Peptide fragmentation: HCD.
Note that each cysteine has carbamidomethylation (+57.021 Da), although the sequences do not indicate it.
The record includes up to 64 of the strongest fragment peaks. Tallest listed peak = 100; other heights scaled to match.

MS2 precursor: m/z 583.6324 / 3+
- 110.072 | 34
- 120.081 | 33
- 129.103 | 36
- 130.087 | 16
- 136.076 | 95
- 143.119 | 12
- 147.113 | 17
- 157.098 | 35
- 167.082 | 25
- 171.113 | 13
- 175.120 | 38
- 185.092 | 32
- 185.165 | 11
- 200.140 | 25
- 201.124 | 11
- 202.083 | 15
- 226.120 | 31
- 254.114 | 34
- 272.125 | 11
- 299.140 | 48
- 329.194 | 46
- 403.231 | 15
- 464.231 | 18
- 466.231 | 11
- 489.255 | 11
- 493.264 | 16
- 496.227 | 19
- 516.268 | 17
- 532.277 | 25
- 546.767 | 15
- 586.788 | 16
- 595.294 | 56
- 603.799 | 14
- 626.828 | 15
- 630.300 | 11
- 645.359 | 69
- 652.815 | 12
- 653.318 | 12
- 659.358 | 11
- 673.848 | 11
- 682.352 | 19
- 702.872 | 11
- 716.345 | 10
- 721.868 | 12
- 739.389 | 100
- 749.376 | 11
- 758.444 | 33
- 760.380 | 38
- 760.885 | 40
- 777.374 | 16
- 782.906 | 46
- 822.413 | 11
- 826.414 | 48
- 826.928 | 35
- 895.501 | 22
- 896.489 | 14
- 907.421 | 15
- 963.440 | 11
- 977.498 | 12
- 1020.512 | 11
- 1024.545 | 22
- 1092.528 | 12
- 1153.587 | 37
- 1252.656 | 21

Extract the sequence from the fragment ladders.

The precursor sits at m/z 583.6324 with charge 3+, so the neutral mass is 1747.875 Da.

With water plus a proton (19.018) as the starting point, the y ladder from the C-terminus reads:
y1 175.120: +156.102 = R
y3 403.231: +228.111 = perhaps D + L/I, or E + V, or M + P (order unknown)
y4 532.277: +129.046 = E
y5 645.359: +113.082 = L/I
y6 758.444: +113.085 = L/I
y7 895.501: +137.057 = H
y8 1024.545: +129.044 = E
y9 1153.587: +129.042 = a mass that would fit E
y10 1252.656: +99.069 = V
How far from the last y ion to MH+? 496.23 = unidentified residues

The b ladder begins at 1.007 (a proton) and is read from the N-terminus:
b2 185.092: +184.085 = perhaps P + S (order unknown)
b3 272.125: +87.033 = S

The complement of y 1252.656 lies 225.11 from b 272.125: perhaps P + Q (order unknown)

Putting the steps together: {184.085}S{225.11}V{129.042}EHLLE{228.111}R. This is not a full sequence. Each L may be isoleucine.

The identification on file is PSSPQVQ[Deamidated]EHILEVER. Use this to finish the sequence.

PS weighs 184.085, for the gap of 184.085.
PQ weighs 225.111, for the gap of 225.11.
Q[Deamidated] weighs 129.043, for the gap of 129.042.
VE weighs 228.111, for the gap of 228.111.
Whole peptide: calculated 1747.874 Da, measured 1747.875.

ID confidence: secure, 99%
Marked peaks:
- y12 2+, 739.39
- y5, 645.36
- y14 2+, 826.41
- y13 2+, 782.91
- y1, 175.12
- y9, 1153.59
- a2, 157.10
- b3-H2O, 254.11
- Imm-H, 110.07
- y6, 758.44
- b2, 185.09
- internal PQ, 226.12
- b2-H2O, 167.08
- y4, 532.28
- y7, 895.50
- y8, 1024.55
- y10, 1252.66
- b9 2+, 496.23
- y11-NH3 2+, 682.35
- y12 3+, 493.26
- y3, 403.23
- y10 2+, 626.83
- b3, 272.13